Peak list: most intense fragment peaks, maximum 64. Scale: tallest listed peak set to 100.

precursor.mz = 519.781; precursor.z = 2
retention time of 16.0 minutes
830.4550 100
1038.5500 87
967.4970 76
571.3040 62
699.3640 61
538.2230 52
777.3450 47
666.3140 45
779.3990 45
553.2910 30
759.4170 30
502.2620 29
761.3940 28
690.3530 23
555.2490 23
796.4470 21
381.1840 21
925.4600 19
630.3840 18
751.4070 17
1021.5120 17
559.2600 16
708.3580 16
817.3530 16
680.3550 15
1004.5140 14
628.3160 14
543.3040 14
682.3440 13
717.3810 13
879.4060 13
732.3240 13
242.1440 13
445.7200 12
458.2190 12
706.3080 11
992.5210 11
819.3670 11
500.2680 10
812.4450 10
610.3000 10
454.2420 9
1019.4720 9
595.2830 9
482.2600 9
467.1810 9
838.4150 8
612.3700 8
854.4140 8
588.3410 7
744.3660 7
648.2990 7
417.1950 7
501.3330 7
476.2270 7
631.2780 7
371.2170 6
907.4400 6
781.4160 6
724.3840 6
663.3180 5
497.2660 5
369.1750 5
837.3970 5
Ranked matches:
  AHAEEKLQL (99%)
Calculated monoisotopic mass: 1037.5506 Da
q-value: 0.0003
Protein match: Transforming acidic coiled-coil-containing protein 3 (TACC3, Q9Y6A5)
Position in protein: 769-777
Protein's organism: Homo sapiens
Neutral mass: 1037.547 Da
Fragment assignments: 242.1440 y2-18 | 371.2170 y6-18^2+ | 445.7200 b8-17^2+ | 454.2420 b8^2+ | 458.2190 int. AEEK | 467.1810 int. HAEE | 500.2680 int. EEKL | 501.3330 y4 | 538.2230 b5 | 612.3700 y5-18 | 630.3840 y5 | 648.2990 b6-18 | 666.3140 b6 | 751.4070 a7 | 759.4170 y6 | 761.3940 b7-18 | 779.3990 b7 | 812.4450 y7-18 | 830.4550 y7 | 907.4400 b8 | 967.4970 y8 | 1038.5500 precursor

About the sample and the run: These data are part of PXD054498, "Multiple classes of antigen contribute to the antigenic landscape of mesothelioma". Sample origin: Homo sapiens. The sample: material: pleural effusion cells; clinical group: epithelioid malignant pleural mesothelioma; extract: HLA class I peptides (W6/32 immunoprecipitation). The workflow contained no protease digestion step. The mass spectrometer used for acquisition was Bruker Daltonics timsTOF series.